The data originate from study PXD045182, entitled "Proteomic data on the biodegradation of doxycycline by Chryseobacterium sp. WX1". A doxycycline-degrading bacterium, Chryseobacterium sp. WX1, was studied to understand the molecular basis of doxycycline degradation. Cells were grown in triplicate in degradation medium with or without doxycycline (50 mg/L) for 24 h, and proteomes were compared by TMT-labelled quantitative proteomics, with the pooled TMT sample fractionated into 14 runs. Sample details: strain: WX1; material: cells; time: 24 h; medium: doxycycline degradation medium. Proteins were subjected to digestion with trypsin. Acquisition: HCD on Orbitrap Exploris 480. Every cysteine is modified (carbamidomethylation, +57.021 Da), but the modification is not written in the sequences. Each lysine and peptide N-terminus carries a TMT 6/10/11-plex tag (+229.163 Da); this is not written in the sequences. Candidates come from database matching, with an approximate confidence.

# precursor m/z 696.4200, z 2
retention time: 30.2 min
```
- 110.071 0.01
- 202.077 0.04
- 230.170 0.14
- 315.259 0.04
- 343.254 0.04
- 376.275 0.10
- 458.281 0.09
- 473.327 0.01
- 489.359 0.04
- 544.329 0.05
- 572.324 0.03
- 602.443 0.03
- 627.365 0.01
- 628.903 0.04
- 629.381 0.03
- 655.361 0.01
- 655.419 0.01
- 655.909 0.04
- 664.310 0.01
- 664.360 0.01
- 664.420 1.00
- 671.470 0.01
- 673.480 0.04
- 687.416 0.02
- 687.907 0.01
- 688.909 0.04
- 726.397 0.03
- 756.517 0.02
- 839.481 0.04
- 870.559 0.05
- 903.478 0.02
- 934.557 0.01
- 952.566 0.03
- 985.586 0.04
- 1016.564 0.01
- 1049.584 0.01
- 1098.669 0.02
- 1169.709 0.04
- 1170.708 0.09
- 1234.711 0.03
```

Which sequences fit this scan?
IDNM[+15.9949]ALIK (confident)

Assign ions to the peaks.
y1 376.275 | y2 489.359 | y3 602.443 | y4 673.480 | y6 934.557 | y7 1049.584 | b1 343.254 | b2 458.281 | b3 572.324 | b6 903.478 | b7 1016.564 | y5-CH4SO 756.517 | y6-CH4SO 870.559 | y7-CH4SO 985.586 | b4-CH4SO 655.361 | b5-CH4SO 726.397 | b6-CH4SO 839.481 | b7-CH4SO 952.566 | a1 315.259 | a3 544.329 | precursor-CH4SO^2 664.420 | precursor-H2O^2 687.416 | precursor-NH3^2 687.907 | intact tag 230.170

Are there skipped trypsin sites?
Missed cleavages: none.

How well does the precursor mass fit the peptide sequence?
Calc. m/z 696.4203, error -0.4 ppm.